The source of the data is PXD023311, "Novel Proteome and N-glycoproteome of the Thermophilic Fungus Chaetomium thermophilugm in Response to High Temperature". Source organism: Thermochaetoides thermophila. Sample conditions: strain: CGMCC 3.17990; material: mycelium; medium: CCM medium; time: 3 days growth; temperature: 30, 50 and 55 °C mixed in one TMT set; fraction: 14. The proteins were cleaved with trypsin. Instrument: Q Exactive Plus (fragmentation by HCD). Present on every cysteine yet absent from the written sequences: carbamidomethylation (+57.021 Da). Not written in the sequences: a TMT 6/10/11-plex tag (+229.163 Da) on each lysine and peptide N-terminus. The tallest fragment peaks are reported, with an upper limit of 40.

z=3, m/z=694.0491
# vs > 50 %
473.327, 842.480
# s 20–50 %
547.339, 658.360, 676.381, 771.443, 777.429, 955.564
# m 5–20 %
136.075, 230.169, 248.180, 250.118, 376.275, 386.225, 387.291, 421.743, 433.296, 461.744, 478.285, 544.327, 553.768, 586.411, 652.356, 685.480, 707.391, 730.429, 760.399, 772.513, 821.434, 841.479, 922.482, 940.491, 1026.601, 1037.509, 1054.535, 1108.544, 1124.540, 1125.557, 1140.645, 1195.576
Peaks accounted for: no ion series assigned
Candidate: none found